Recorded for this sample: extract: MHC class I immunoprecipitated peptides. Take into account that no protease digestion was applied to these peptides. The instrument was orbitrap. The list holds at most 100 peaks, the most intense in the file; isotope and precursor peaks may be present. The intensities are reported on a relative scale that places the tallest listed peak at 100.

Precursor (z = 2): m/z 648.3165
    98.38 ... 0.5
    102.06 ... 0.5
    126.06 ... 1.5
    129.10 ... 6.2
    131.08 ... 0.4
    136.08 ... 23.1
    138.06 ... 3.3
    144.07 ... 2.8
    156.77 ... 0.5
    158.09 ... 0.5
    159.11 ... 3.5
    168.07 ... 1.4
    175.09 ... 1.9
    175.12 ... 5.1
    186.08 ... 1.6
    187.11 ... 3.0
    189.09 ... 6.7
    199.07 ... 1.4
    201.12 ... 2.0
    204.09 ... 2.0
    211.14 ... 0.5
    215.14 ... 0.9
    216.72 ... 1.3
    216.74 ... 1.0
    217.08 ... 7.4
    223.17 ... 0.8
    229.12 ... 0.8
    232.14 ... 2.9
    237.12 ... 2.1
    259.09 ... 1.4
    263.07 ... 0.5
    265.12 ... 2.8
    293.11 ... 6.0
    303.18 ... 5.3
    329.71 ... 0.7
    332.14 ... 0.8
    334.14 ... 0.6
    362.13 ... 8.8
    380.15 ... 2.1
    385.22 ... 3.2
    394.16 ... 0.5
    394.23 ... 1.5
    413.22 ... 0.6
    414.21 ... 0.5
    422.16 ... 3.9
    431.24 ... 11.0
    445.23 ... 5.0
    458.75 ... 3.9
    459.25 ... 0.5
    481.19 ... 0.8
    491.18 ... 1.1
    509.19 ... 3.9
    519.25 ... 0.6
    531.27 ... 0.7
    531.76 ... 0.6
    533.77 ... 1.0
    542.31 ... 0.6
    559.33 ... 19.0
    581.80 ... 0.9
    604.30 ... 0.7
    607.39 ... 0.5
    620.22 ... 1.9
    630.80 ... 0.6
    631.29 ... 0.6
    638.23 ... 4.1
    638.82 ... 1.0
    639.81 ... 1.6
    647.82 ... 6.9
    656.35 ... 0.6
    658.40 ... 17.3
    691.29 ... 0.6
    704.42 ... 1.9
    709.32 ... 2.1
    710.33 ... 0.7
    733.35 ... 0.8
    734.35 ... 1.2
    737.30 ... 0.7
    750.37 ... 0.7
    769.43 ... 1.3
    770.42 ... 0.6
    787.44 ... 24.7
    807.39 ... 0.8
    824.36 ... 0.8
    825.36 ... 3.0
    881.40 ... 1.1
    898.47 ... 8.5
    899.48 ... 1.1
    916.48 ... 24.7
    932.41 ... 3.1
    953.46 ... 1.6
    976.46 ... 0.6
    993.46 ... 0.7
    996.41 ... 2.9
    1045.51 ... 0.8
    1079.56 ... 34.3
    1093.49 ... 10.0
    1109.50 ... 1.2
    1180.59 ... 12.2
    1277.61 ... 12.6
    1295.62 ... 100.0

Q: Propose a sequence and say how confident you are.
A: DTYEEVKQAGR [0.99]

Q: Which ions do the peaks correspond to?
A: 1295.62 (p), 1079.56 (y9), 787.44 (y7), 916.48 (y8), 136.08 (imm. Y), 559.33 (y5), 658.40 (y6), 1180.59 (y10), 431.24 (y4), 362.13 (b3-18), 898.47 (y8-18), 217.08 (b2), 189.09 (a2), 293.11 (int(YE)), 303.18 (y3), 175.12 (y1), 638.23 (b5), 458.75 (y8(2+)), 509.19 (b4), 422.16 (int(YEE)), 385.22 (y7-18(2+)), 232.14 (y2), 265.12 (int(TY)), 380.15 (b3), 237.12 (int(TY-28)), 201.12 (int(EV-28)), 620.22 (b5-18), 639.81 (p-17(2+)), 394.23 (y7(2+)), 199.07 (b2-18), 259.09 (int(EE)), 769.43 (y7-18), 491.18 (b4-18), 581.80 (y10-18(2+)), 481.19 (a4), 229.12 (int(EV)), 329.71 (y6(2+)), 737.30 (b6), 531.27 (y9-18(2+)), 993.46 (b8), 531.76 (y9-17(2+)), 413.22 (y4-18), 542.31 (y5-17), 770.42 (y7-17), 459.25 (y8(2+) isotope), 102.06 (imm. E), 414.21 (y4-17), 394.16 (int(TYE)), 158.09 (y1-17)

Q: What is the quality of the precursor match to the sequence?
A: m/z calculated: 648.3149. Resulting error: +2.4 ppm.

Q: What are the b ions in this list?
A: b2, b3, b4, b5, b6 and b8.

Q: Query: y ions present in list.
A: y1, y2, y3, y4, y5, y6, y7, y8, y9 and y10.